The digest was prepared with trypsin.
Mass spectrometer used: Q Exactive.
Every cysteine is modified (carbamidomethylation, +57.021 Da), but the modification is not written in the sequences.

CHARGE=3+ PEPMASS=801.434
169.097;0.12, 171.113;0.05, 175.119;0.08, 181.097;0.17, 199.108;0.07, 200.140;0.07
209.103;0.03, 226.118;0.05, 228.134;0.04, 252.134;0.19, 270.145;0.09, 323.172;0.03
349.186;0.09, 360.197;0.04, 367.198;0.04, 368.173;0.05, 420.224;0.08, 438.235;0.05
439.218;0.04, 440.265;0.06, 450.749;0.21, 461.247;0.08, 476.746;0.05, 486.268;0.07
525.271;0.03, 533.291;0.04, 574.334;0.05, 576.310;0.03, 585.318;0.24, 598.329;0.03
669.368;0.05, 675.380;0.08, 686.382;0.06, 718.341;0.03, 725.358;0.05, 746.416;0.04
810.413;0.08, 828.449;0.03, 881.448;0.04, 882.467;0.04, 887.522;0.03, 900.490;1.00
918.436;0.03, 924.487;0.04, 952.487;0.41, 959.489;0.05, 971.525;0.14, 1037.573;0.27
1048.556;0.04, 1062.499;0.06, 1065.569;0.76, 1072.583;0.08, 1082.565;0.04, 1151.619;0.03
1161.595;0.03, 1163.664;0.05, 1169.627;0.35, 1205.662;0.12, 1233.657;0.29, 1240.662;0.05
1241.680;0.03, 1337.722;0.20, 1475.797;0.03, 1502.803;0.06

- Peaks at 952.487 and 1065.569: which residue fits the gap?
  The step is 113.082; leucine or isoleucine (L/I) has residue mass 113.084 and matches it.

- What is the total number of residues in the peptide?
  Its length is 25 residues.

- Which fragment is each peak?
  900.490 [y10+]; 1065.569 [b10+]; 952.487 [b9+]; 1169.627 [y13+]; 1233.657 [b12+]; 1037.573 [a10+]; 585.318 [y13++]; 450.749 [y10++]; 1337.722 [y15+]; 252.134 [int. APT-H2O]; 181.097 [int. PT-H2O]; 971.525 [y11+]; 169.097 [int. PA]; 1205.662 [a12+]; 270.145 [int. APT]; 810.413 [b7+]; 175.119 [y1+]; 1072.583 [y12+]; 675.380 [y7+]; 461.247 [y5+]; 200.140 [a2+]; 486.268 [y11++]; 199.108 [int. PT]; 1502.803 [b15+]; 171.113 [int. PT-CO]; 1240.662 [y14+]; 476.746 [b9++]; 226.118 [int. APG]; 438.235 [int. PAPTA]; 574.334 [y6+]; 669.368 [y15++]; 360.197 [y4+]; 881.448 [b8+]; 533.291 [b10++]; 228.134 [b2+]; 1048.556 [b10-NH3+]; 367.198 [int. PAPT]; 924.487 [a9+]; 746.416 [y8+]; 598.329 [b5+]; 576.310 [y13-H2O++]; 1151.619 [y13-H2O+]

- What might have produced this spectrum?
  NLVDRPDAAIPAPTAPGATLTGAGR (confidence 99%)

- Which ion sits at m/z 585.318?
  Ion: y13++. m/z: 585.318. Corresponds to the last 13 residues (PTAPGATLTGAGR), charge 2+.